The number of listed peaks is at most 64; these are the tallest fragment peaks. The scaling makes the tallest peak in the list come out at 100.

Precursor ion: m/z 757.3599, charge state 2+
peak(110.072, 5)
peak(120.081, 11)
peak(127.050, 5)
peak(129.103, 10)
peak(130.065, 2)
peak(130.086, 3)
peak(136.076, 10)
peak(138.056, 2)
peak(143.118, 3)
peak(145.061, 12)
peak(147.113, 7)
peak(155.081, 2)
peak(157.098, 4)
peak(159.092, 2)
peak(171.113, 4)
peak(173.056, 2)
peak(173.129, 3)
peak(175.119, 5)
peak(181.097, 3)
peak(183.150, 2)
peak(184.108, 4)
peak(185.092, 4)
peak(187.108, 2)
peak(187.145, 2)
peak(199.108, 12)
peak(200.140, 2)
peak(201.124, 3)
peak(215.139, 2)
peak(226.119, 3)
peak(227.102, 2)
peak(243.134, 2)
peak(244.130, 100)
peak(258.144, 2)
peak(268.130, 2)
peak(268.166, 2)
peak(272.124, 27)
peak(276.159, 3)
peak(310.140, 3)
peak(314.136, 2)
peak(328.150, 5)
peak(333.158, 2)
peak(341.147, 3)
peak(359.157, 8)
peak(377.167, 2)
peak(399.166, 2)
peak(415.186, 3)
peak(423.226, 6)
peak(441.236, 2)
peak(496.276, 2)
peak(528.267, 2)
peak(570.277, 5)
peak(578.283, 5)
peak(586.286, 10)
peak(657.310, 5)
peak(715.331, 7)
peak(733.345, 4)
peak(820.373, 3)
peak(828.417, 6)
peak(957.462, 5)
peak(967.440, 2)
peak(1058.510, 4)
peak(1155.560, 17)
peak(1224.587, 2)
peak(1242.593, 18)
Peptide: (cam)-DVSPTELEYFEK, probability 80%; or D(cam)VSPTELEYFEK, probability 5%
The site of the modification is ambiguous.
Protein match: Vitellogenin A (VgA, A0A1L5LBJ0)
Protein positions: 698-709
Neutral mass: 1512.705 Da
Explained peaks (first sequence):
peak(110.072, 5) <unassigned>
peak(120.081, 11) <F immonium>
peak(127.050, 5) <unassigned>
peak(129.103, 10) <y1-H2O>
peak(130.065, 2) <unassigned>
peak(130.086, 3) <y1-NH3>
peak(136.076, 10) <Y immonium>
peak(138.056, 2) <unassigned>
peak(143.118, 3) <unassigned>
peak(145.061, 12) <a1>
peak(147.113, 7) <y1>
peak(155.081, 2) <unassigned>
peak(157.098, 4) <int(SP-CO)>
peak(159.092, 2) <unassigned>
peak(171.113, 4) <int(PT-CO)>
peak(173.056, 2) <b1>
peak(173.129, 3) <unassigned>
peak(175.119, 5) <unassigned>
peak(181.097, 3) <int(PT-H2O)>
peak(183.150, 2) <unassigned>
peak(184.108, 4) <unassigned>
peak(185.092, 4) <int(SP)>
peak(187.108, 2) <int(VS)>
peak(187.145, 2) <unassigned>
peak(199.108, 12) <int(PT)>
peak(200.140, 2) <unassigned>
peak(201.124, 3) <unassigned>
peak(215.139, 2) <int(EL-CO)>
peak(226.119, 3) <unassigned>
peak(227.102, 2) <unassigned>
peak(243.134, 2) <int(EL)>
peak(244.130, 100) <a2>
peak(258.144, 2) <y2-H2O>
peak(268.130, 2) <unassigned>
peak(268.166, 2) <unassigned>
peak(272.124, 27) <b2>
peak(276.159, 3) <y2>
peak(310.140, 3) <int(PTE-H2O)>
peak(314.136, 2) <unassigned>
peak(328.150, 5) <int(PTE)>
peak(333.158, 2) <unassigned>
peak(341.147, 3) <b3-H2O>
peak(359.157, 8) <b3>
peak(377.167, 2) <unassigned>
peak(399.166, 2) <unassigned>
peak(415.186, 3) <int(SPTE)>
peak(423.226, 6) <y3>
peak(441.236, 2) <int(PTEL)>
peak(496.276, 2) <unassigned>
peak(528.267, 2) <unassigned>
peak(570.277, 5) <int(PTELE)>
peak(578.283, 5) <y9^2>
peak(586.286, 10) <y4>
peak(657.310, 5) <unassigned>
peak(715.331, 7) <y5>
peak(733.345, 4) <int(PTELEY)>
peak(820.373, 3) <unassigned>
peak(828.417, 6) <y6>
peak(957.462, 5) <y7>
peak(967.440, 2) <unassigned>
peak(1058.510, 4) <y8>
peak(1155.560, 17) <y9>
peak(1224.587, 2) <y10-H2O>
peak(1242.593, 18) <y10>

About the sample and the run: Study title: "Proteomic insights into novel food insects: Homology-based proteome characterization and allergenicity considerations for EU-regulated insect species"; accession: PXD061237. Recorded for this sample: material: dried whole insect powder. Peptides were generated by digestion with trypsin. Analysis was carried out on Q Exactive HF.